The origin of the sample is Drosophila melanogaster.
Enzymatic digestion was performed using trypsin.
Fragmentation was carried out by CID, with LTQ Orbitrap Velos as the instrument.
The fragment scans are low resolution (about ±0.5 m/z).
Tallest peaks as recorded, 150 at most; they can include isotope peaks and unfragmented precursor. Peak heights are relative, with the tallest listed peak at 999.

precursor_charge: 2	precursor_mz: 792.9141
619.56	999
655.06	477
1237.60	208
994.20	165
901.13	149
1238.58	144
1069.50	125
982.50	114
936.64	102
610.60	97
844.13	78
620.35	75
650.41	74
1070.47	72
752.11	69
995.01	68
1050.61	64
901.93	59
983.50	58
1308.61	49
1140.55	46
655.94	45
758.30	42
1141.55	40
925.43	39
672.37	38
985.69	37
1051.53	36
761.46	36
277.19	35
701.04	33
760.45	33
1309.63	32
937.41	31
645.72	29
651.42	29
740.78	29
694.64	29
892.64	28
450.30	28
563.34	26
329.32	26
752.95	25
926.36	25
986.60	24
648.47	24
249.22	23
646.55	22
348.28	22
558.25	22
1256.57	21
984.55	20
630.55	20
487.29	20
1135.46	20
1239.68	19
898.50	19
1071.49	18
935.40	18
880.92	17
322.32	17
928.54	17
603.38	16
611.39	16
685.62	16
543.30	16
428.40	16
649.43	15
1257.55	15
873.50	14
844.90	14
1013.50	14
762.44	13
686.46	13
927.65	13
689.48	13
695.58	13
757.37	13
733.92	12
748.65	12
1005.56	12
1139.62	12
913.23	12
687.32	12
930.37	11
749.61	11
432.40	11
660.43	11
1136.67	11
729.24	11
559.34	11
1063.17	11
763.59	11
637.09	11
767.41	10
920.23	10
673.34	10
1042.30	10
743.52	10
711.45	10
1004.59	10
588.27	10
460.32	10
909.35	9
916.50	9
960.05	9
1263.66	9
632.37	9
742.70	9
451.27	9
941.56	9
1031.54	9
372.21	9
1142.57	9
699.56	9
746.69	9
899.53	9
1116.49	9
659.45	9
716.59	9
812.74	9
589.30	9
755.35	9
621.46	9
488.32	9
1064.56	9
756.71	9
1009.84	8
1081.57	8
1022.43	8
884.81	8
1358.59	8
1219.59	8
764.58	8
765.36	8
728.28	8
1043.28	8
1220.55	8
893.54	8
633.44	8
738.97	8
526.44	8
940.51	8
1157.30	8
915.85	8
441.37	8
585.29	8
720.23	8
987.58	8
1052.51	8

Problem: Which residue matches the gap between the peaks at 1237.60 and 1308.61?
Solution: The gap equals 71.01 and corresponds to alanine (A), which has a residue mass of 71.04.

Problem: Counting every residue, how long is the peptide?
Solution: Its length is 14 residues.

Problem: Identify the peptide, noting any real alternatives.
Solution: YLAPASGFQSLQFR - high, 99%

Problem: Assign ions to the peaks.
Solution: 450.30 is y(3); 563.34 is y(4); 650.41 is y(5); 925.43 is y(7); 982.50 is y(8); 1069.50 is y(9); 1140.55 is y(10); 1237.60 is y(11); 619.56 is y(11)++; 1308.61 is y(12); 655.06 is y(12)++; 277.19 is b(2); 348.28 is b(3); 760.45 is y(6)-H2O; 761.46 is y(6)-NH3; 249.22 is a(2); 451.27 is y(3) isotope; 651.42 is y(5) isotope; 762.44 is y(6)-NH3 isotope; 926.36 is y(7) isotope; 983.50 is y(8) isotope; 1070.47 is y(9) isotope; 1141.55 is y(10) isotope; 1238.58 is y(11) isotope; 1309.63 is y(12) isotope

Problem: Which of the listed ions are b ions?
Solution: b2 and b3.